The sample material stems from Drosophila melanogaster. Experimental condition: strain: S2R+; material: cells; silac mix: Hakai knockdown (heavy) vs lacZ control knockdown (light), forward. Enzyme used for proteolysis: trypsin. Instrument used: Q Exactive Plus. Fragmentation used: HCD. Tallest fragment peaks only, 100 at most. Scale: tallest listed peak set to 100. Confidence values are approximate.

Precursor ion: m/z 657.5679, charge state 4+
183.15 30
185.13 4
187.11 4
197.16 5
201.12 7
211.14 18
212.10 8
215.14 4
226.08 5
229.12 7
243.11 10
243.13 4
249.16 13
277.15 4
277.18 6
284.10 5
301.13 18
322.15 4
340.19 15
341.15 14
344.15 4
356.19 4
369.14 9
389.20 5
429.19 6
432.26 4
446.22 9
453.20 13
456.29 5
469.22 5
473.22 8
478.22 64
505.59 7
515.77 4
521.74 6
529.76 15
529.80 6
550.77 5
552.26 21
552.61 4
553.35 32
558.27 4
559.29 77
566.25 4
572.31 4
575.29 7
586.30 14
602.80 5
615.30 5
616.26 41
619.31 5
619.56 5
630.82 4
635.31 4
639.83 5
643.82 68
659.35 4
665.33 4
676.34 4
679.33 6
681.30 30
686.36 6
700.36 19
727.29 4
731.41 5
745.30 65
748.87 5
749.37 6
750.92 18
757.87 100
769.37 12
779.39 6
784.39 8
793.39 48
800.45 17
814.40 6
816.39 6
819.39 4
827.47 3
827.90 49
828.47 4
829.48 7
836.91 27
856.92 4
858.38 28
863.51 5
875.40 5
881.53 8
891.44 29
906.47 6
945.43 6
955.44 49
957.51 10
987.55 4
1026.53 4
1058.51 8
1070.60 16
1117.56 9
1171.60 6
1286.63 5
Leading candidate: YHQHLHELLDLDASPLEYMM(ox)R
Confidence in the match: 0.90
Other candidates: YHQHLHELLDLDASPLEYM(ox)MR (0.10)
Chemical formula: C116H175N31O35S2
Theoretical neutral mass: 2626.2308 Da
Precursor error: +4.4 ppm
Bond coverage: 18 of 20
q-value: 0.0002
Order not shown by the fragments: Y1-H2, M20-R21
Fragment annotation, assuming the first: b12++ = 757.87, b10++ = 643.82, y5 = 745.30, y7++ = 478.22, y7 = 955.44, b14-H2O++ = 827.90, b13++ = 793.39, y4 = 616.26, internal PL-CO = 183.15, y5-CH4SO = 681.30, y7-CH4SO = 891.44, y6 = 858.38, b14++ = 836.91, y4-CH4SO = 552.26, b11++ = 700.36, b2 = 301.13, internal PL = 211.14, b8++ = 529.76, internal PLE = 340.19, b9++ = 586.30, y3 = 453.20, b19+++ = 769.37, y7-CH4SO++ = 446.22, b7++ = 473.22, b8 = 1058.51, b13-H2O++ = 784.39, internal LD-CO = 201.12, internal LD = 229.12, b12+++ = 505.59, b3 = 429.19, b5 = 679.33, b6 = 816.39, b7 = 945.43, b12-NH3++ = 749.37, y8++ = 521.74, b9 = 1171.60, b12-H2O++ = 748.87, y3-CH4SO = 389.20, y7-H2O++ = 469.22, b10 = 1286.63, b14+++ = 558.27, y2 = 322.15, y5-H2O = 727.29, b10-NH3++ = 635.31, internal DLD = 344.15, internal EL = 243.13, internal EL-CO = 215.14, b4 = 566.25